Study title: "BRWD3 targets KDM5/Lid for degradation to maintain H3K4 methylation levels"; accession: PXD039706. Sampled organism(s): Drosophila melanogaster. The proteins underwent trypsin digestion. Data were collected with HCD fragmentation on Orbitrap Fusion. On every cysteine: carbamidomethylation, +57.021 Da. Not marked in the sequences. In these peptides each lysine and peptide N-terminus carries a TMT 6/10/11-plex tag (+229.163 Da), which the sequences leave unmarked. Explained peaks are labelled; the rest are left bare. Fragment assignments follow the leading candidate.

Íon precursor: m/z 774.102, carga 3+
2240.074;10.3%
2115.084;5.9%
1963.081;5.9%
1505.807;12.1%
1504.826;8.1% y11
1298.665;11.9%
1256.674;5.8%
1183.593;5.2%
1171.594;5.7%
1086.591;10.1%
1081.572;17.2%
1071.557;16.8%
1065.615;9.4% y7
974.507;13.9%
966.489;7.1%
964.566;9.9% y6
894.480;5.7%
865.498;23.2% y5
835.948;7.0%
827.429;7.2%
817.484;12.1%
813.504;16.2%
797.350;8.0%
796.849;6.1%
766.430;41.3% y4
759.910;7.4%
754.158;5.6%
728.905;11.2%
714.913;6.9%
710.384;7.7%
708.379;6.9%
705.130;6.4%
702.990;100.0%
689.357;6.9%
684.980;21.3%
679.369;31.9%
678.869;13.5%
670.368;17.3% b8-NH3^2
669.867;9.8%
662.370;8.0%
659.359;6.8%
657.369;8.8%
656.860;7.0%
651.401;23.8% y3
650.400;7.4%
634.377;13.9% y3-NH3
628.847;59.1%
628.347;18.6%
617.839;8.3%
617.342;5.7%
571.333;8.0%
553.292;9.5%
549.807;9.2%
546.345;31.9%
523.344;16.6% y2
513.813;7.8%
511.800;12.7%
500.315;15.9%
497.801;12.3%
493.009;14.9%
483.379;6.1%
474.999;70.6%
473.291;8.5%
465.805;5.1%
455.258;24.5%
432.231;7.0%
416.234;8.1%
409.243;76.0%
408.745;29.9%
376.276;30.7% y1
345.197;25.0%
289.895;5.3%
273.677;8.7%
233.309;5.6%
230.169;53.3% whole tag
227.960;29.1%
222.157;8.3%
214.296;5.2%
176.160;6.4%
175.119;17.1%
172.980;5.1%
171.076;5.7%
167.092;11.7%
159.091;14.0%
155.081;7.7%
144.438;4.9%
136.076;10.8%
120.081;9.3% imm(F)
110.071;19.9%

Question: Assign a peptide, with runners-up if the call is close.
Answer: NKDPLNDTVVDQFK [0.90]

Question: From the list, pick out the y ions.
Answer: y1, y2, y3, y4, y5, y6, y7 and y11.

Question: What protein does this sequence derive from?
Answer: Myosin heavy chain, muscle (Mhc, P05661), residues 597 to 610 (other genes whose proteins hold it: 2).

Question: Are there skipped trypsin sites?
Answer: No cut occurred after K2, so the count is 1.

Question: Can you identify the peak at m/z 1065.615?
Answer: The signal at m/z 1065.615 is annotated y7: the last 7 residues (TVVDQFK), charge 1+.